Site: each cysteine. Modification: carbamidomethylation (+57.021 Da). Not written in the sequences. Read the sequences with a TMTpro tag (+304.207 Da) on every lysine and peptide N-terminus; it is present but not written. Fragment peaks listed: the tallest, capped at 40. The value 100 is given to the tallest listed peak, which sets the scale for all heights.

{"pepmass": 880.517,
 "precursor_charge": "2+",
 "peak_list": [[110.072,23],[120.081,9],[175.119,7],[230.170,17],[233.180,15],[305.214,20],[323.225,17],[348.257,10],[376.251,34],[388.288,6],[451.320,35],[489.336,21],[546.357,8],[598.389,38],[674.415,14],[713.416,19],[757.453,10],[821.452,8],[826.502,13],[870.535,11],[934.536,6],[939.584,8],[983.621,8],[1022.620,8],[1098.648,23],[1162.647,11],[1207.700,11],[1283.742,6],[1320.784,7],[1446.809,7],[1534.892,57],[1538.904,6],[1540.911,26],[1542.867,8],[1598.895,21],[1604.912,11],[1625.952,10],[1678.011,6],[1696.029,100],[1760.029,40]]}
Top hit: ALGQM[Oxidation]LLDFK
Reliability: near certain, 99%
Close rivals: none
Explained intensity: 52%
Backbone bonds with an ion: 9 of 9
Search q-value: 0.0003
Order not shown by the fragments: none
Marked peaks:
mz,ion
451.320,y1
598.389,y2
713.416,y3
826.502,y4
939.584,y5
376.251,b1
489.336,b2
546.357,b3
674.415,b4
821.452,b5
934.536,b6
1162.647,b8
1022.620,y6-64
1207.700,y8-64
1320.784,y9-64
757.453,b5-64
870.535,b6-64
983.621,b7-64
1098.648,b8-64
348.257,a1
1760.029,parent
120.081,immonium F
305.214,whole tag

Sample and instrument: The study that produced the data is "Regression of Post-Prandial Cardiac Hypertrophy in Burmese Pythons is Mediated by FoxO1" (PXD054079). The sample comes from Python bivittatus. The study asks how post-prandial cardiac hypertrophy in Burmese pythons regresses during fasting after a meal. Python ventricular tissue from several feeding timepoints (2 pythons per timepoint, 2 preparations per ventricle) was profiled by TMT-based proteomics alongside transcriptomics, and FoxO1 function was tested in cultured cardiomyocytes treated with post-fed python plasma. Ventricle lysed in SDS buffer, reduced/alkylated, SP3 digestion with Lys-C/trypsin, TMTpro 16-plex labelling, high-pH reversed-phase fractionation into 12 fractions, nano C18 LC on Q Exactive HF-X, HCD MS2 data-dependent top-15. Recorded for this sample: material: heart ventricle tissue; mixed: pooled feeding timepoints (TMT multiplex). Proteolysis: trypsin. The data come from Q Exactive HF-X. The peak lists were processed by MaxQuant, which moves fragments of known charge to their 1+ m/z.